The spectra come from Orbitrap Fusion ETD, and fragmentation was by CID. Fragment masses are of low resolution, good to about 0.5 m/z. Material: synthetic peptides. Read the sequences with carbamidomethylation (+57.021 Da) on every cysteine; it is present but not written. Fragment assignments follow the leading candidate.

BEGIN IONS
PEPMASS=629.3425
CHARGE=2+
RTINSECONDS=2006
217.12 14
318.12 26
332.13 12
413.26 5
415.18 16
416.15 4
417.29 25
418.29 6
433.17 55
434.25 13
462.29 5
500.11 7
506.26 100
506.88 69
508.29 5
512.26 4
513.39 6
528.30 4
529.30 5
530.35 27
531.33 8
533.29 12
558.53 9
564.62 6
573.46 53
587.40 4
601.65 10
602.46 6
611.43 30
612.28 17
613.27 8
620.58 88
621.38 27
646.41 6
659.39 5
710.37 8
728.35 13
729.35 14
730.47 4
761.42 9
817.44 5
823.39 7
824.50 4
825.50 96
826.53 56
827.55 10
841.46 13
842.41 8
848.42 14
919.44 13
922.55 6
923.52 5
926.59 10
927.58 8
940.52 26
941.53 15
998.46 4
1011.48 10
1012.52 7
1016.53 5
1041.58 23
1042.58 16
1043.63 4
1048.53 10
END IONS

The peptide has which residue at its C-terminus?
The residue is lysine (K).

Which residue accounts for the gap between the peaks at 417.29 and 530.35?
The spacing of 113.06 matches leucine or isoleucine (L/I), whose residue mass is 113.08.

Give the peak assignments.
318.12 is y3; 417.29 is y4; 530.35 is y5; 825.50 is y8; 413.26 is y8++; 926.59 is y9; 1041.58 is y10; 217.12 is b2; 332.13 is b3; 433.17 is b4; 728.35 is b7; 841.46 is b8; 940.52 is b9; 513.39 is y5-NH3; 415.18 is b4-H2O; 710.37 is b7-H2O; 823.39 is b8-H2O; 922.55 is b9-H2O; 620.58 is parent-H2O++; 418.29 is y4 iso1; 434.25 is b4 iso1; 531.33 is y5 iso1; 824.50 is b8-H2O iso1; 826.53 is y8 iso1; 842.41 is b8 iso1; 941.53 is b9 iso1; 1042.58 is y10 iso1

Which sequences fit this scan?
* TDDTPVVLVGNK | firm, 99%

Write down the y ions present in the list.
y3, y4, y5, y8, y9 and y10.

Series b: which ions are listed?
b2, b3, b4, b7, b8 and b9.